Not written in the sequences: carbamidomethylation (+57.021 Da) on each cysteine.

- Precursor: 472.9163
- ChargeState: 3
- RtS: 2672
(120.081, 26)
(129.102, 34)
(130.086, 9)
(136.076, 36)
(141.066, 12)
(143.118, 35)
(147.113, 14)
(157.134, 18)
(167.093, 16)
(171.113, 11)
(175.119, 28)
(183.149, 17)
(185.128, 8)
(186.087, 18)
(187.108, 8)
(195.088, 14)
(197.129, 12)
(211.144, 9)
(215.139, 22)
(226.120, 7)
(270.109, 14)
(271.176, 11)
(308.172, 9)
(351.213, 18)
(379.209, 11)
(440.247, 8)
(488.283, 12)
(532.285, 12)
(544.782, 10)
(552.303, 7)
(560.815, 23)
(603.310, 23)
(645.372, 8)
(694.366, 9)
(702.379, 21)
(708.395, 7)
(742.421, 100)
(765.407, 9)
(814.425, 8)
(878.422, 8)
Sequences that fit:
1. GISAPIMM(ox)EAPKR [0.55]
2. GISAPIM(ox)MEAPKR [0.35]
Peak assignments (top candidate): 143.118 -> a(2), 171.113 -> b(2), 175.119 -> y(1), 544.782 -> y(9)++, 814.425 -> y(7)-CH4SO, 878.422 -> y(7)
Probably co-isolated: GGAIALGHPLGATGAR, charge 3, m/z 473.60; its peaks: 186.087 -> b(3), 532.285 -> y(6), 645.372 -> y(7), 742.421 -> y(8)

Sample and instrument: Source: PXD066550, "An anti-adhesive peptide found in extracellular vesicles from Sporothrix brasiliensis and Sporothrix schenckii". Sample species: Sporothrix sp. EVs lyophilized, bead-lysed in 8 M urea, reduced (DTT), alkylated (iodoacetamide), trypsin-digested, stage-tip desalted; nanoLC C18 90-min gradient on Orbitrap Exploris 480, DDA with HCD. The digestion used trypsin. Recorded with HCD fragmentation (instrument: Orbitrap Exploris 480).